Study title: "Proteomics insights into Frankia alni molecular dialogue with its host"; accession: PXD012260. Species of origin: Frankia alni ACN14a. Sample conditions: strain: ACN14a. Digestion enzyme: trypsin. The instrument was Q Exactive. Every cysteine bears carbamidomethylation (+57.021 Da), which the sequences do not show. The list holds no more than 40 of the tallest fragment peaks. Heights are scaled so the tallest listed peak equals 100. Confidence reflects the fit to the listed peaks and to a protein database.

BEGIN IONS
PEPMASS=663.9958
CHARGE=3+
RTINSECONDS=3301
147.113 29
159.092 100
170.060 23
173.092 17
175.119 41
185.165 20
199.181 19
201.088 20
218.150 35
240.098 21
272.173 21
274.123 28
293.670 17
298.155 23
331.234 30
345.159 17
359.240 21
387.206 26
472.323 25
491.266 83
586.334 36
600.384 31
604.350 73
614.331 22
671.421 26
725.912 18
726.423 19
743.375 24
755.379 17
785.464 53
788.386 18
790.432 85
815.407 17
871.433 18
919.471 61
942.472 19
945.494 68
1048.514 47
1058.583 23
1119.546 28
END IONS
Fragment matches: 147.113 = y1; 218.150 = y2; 331.234 = y3; 491.266 = y4; 604.350 = y5; 790.432 = y6; 919.471 = y7; 1048.514 = y8; 1119.546 = y9; 614.331 = b5; 743.375 = b6; 871.433 = b7; 942.472 = b8; 387.206 = y6-NH3++; 298.155 = b2-NH3; 586.334 = a5; 173.092 = internal AE-CO; 201.088 = internal AE; 274.123 = internal LC; 345.159 = internal CLA; 159.092 = Imm-W
Rank 1: WKGEIEQAEEWLCLAK, probability 0.99
Modified residues: only the fixed ones
Molecular formula: C90H136N22O27S
Mass error: -0.5 ppm
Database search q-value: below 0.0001
Protein: Divalent cation tolerance protein (FRAAL2149, Q0RNT8)
Position in protein: 48-63
Neutral mass: 1988.966 Da
Order not shown by the fragments: W1-I5